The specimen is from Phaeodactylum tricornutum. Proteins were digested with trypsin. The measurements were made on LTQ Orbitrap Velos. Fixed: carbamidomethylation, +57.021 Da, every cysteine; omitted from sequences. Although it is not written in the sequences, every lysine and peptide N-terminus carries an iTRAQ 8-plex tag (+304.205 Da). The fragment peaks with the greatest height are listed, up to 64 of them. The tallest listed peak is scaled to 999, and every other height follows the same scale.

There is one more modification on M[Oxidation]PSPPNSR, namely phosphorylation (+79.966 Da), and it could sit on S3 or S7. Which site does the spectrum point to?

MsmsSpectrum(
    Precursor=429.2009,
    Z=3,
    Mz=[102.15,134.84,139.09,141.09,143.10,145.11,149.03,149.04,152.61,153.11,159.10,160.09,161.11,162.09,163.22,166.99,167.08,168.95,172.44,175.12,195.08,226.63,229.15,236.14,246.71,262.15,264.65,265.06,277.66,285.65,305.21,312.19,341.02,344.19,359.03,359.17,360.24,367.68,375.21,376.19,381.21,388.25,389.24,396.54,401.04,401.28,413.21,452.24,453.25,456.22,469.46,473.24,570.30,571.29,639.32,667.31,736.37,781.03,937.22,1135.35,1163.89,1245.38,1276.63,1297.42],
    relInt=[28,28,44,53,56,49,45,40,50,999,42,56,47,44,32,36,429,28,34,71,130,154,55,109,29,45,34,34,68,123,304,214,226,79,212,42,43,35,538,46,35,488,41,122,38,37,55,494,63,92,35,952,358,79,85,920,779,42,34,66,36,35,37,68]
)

Ion(s) y5 2+ at 285.65, y4 at 473.24 and y5 at 570.30: match for S3, no match for S7. M[Oxidation]PS[Phospho]PPNSR, modified at S3.

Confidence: firm
Annotation:
y1	175.12
y2	262.15
y3	376.19
y4	473.24
y5	570.30
y5 2+	285.65
b1	452.24
y3-NH3	359.17
y4-NH3	456.22
y6-H3PO4	639.32
y7-H3PO4	736.37
precursor-H3PO4 3+	396.54